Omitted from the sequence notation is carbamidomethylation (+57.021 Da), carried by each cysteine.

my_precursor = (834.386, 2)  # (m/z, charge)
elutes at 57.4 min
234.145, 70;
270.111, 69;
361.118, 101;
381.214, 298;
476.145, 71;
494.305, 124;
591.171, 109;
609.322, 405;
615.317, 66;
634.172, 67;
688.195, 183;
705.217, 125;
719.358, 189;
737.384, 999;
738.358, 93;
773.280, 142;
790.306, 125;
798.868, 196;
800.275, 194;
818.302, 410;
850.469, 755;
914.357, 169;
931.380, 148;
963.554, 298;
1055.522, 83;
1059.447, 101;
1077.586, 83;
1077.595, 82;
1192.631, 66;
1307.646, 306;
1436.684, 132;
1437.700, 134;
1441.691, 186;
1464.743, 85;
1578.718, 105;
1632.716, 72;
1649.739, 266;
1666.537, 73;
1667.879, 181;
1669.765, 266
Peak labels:
234.145 → y2 +SK
381.214 → y3 +F
494.305 → y4 +L
609.322 → y5 +D
737.384 → y6 +Q
850.469 → y7 +I
963.554 → y8 +L
1077.595 → y9 +N
1192.631 → y10 +D
1307.646 → y11 +D
1436.684 → y12 +E
798.868 → y13++ +C
361.118 → b3 +ACE
476.145 → b4 +D
591.171 → b5 +D
705.217 → b6 +N
818.302 → b7 +L
931.380 → b8 +I
1059.447 → b9 +Q
1578.718 → y13-H2O
688.195 → b6-NH3
914.357 → b8-NH3
790.306 → a7
Proposed peptide: ACEDDNLIQDLFSK - 99%
Modifications: only the fixed ones; Molecular formula: C70H110N18O27S; Calculated mass: 1666.7509 Da; Cleavages seen: 12 of 13; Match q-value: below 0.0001; Protein's organism: Chryseobacterium nematophagum; Measured neutral mass: 1666.757 Da; Order taken from the database: S13-K14

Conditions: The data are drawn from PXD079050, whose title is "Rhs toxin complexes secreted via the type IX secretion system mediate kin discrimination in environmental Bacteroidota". Sample: Chryseobacterium nematophagum. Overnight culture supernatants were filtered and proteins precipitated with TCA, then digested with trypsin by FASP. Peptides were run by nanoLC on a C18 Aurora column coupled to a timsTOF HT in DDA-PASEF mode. Recorded for this sample: material: culture supernatant (secreted proteins); time: overnight culture; extract: TCA precipitation. Digest: trypsin. The data come from timsTOF HT.